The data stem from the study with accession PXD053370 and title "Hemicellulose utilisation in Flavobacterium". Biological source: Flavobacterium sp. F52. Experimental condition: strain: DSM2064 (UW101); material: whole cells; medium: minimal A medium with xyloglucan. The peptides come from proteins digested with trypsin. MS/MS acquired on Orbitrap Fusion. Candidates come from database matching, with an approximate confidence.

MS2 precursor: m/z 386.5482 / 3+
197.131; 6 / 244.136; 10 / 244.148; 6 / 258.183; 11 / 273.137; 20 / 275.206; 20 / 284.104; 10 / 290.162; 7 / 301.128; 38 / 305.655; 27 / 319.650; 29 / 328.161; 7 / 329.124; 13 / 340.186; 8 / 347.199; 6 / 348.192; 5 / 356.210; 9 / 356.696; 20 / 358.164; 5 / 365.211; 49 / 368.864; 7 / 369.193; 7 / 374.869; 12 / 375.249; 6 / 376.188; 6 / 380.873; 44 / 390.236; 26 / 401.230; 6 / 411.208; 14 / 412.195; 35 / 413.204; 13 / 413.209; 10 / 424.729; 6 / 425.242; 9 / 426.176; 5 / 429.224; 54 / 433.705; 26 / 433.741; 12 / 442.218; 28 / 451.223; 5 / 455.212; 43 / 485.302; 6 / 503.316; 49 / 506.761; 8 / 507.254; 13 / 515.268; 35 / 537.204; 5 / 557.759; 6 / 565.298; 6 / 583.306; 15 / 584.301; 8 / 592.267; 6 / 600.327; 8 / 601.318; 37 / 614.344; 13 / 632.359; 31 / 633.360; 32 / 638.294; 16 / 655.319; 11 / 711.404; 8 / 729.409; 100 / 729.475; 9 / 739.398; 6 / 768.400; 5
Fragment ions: 275.21 is y(2)+, 390.24 is y(3)+, 503.32 is y(4)+, 632.36 is y(5)+, 729.41 is y(6)+, 365.21 is y(6)++, 433.74 is y(7)++, 515.27 is y(8)++, 429.22 is b(3)+, 655.32 is b(5)+, 328.16 is b(5)++, 768.40 is b(6)+, 442.22 is b(7)++, 258.18 is y(2)-NH3+, 485.30 is y(4)-H2O+, 614.34 is y(5)-H2O+, 711.40 is y(6)-H2O+, 356.21 is y(6)-H2O++, 356.70 is y(6)-NH3++, 424.73 is y(7)-H2O++, 506.76 is y(8)-NH3++, 411.21 is b(3)-H2O+, 412.20 is b(3)-NH3+, 638.29 is b(5)-NH3+, 319.65 is b(5)-NH3++, 376.19 is b(6)-NH3++, 433.71 is b(7)-NH3++, 401.23 is a(3)+, 380.87 is prec-NH3+++, 301.13 is int(YH), 340.19 is int(PEL), 455.21 is int(PELD), 583.31 is int(PELDK)
Top hit: KYHPELDKK
Conf.: 99%
Also possible: none
Backbone bonds with an ion: 7 of 8; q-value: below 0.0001; Order taken from the database: none